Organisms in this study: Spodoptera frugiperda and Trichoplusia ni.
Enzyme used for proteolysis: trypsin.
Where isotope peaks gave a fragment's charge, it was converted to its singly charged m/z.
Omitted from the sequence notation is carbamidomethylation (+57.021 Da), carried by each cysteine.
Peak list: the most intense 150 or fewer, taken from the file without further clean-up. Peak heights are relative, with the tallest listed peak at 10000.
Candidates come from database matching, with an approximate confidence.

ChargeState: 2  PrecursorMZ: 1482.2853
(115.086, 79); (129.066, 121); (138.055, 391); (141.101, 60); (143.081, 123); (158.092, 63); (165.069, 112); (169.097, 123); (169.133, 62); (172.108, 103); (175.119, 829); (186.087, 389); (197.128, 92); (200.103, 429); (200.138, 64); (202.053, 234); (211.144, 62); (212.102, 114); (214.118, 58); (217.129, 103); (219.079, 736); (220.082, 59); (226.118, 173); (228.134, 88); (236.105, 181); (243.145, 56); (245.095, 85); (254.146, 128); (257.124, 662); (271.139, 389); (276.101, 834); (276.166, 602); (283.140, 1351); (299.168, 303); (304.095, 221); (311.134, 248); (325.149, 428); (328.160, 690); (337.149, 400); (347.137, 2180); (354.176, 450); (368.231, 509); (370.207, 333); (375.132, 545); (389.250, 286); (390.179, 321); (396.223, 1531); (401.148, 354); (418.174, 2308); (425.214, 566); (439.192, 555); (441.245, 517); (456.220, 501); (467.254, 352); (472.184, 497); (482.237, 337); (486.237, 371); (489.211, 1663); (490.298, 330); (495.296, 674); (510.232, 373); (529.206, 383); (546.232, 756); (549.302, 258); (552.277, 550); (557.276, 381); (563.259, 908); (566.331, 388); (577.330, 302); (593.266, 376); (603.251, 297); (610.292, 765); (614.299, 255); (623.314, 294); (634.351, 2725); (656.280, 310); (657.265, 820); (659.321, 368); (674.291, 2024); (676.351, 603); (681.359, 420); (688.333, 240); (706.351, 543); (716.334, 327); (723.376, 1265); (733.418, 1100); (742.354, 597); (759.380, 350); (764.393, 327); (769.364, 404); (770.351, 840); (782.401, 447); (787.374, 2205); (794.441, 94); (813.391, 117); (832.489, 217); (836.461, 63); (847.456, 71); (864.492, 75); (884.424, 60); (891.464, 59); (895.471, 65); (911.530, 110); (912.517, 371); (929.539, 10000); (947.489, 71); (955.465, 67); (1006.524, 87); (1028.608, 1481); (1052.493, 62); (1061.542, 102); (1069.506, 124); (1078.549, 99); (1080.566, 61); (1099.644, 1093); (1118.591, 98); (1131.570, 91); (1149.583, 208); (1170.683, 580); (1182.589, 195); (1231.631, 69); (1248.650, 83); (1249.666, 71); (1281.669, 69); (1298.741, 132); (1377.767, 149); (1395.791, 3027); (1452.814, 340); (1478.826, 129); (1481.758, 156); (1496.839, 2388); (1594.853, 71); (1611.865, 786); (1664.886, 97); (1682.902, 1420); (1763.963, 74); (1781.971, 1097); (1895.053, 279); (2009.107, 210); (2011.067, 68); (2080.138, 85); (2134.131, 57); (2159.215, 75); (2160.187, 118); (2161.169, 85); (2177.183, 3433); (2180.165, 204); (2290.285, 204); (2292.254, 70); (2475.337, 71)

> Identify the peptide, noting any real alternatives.
AM(+15.99)QAAGQIPANIVADTPQAAVPVVGSTITR
How sure: 0.99
Also possible: none

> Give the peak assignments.
175.119 y1+; 276.166 y2+; 389.250 y3+; 490.298 y4+; 577.330 y5+; 634.351 y6+; 733.418 y7+; 832.489 y8+; 929.539 y9+; 1028.608 y10+; 1099.644 y11+; 1170.683 y12+; 1298.741 y13+; 1395.791 y14+; 1496.839 y15+; 1611.865 y16+; 1682.902 y17+; 1781.971 y18+; 1895.053 y19+; 2009.107 y20+; 2080.138 y21+; 2177.183 y22+; 2290.285 y23+; 2475.337 y25+; 219.079 b2+; 347.137 b3+; 418.174 b4+; 489.211 b5+; 546.232 b6+; 674.291 b7+; 787.374 b8+; 884.424 b9+; 955.465 b10+; 1069.506 b11+; 1182.589 b12+; 1281.669 b13+; 158.092 y1-NH3+; 911.530 y9-H2O+; 912.517 y9-NH3+; 1478.826 y15-H2O+; 1594.853 y16-NH3+; 1664.886 y17-H2O+; 1763.963 y18-H2O+; 283.140 b3-CH4SO+; 354.176 b4-CH4SO+; 401.148 b4-NH3+; 425.214 b5-CH4SO+; 472.184 b5-NH3+; 482.237 b6-CH4SO+; 529.206 b6-NH3+; 610.292 b7-CH4SO+; 656.280 b7-H2O+; 657.265 b7-NH3+; 723.376 b8-CH4SO+; 769.364 b8-H2O+; 770.351 b8-NH3+; 891.464 b10-CH4SO+; 1118.591 b12-CH4SO+; 390.179 a4+; 759.380 a8+; 115.086 AA-CO internal; 129.066 AG internal; 141.101 PA-CO internal; 143.081 AA internal; 169.097 PA internal; 169.133 VP-CO internal; 172.108 QA-CO internal; 186.087 GQ internal; 197.128 VP internal; 200.103 QA internal; 200.138 NI-CO internal; 211.144 IP internal; 226.118 PQ internal; 228.134 NI internal; 257.124 AGQ internal; 271.139 QAA internal; 276.101 M(+15.99)Q internal; 299.168 GQI internal; 328.160 QAAG internal; 370.207 AGQI internal; 396.223 GQIP internal; 566.331 PANIVA internal; 220.082 b2+ iso1

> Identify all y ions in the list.
y1, y2, y3, y4, y5, y6, y7, y8, y9, y10, y11, y12, y13, y14, y15, y16, y17, y18, y19, y20, y21, y22, y23 and y25.

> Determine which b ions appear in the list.
b2, b3, b4, b5, b6, b7, b8, b9, b10, b11, b12 and b13.